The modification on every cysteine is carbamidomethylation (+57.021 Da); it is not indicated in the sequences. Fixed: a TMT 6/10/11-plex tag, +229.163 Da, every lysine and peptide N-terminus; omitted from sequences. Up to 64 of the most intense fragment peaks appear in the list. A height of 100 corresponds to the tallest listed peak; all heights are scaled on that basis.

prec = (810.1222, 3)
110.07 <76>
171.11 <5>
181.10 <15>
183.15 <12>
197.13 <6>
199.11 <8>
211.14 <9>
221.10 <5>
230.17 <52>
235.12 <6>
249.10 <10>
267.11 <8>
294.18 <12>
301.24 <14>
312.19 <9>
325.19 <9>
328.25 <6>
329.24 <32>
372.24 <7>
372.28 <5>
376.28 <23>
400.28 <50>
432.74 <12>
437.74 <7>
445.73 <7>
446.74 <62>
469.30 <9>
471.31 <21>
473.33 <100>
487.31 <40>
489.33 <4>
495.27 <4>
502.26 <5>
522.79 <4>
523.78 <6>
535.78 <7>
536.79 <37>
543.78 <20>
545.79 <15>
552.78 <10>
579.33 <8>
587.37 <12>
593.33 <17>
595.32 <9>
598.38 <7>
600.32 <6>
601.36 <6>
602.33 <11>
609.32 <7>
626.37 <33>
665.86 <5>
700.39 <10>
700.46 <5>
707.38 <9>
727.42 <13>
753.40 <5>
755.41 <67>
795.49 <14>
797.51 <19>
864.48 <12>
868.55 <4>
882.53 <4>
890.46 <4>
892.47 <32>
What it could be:
1. VAPEEHPDLLTEAPLNPK	75%
2. other	25%
Observed mass: 2427.345 Da
Fragment annotation:
mz,ion
110.07,immonium H
183.15,PL-CO internal
211.14,PL internal
230.17,intact tag
235.12,HP internal
249.10,EH-H2O internal
267.11,EH internal
301.24,a1
325.19,PLN internal
329.24,b1
372.28,a2
376.28,y1
400.28,b2
437.74,b6-H2O++
446.74,b6++
473.33,y2
495.27,b7++
543.78,b8-H2O++
552.78,b8++
587.37,y3
598.38,a4
600.32,b9-H2O++
609.32,b9++
626.37,b4
665.86,b10++
700.46,y4
707.38,b11-H2O++
727.42,a5
755.41,b5
797.51,y5
864.48,a6
868.55,y6
892.47,b6

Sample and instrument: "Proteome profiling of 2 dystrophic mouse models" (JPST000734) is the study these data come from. Species of origin: Mus musculus. Sample details: strain: C57BL/6 background; material: tibialis anterior muscle; health: mixed: healthy and Duchenne muscular dystrophy models; time: 80 weeks of age; multiplexed genotypes: wild type, mdx, mdx52 (3 mice each); fraction: IEF fraction 62. Cleavage enzyme: trypsin. Which instrument and fragmentation? Q Exactive and HCD.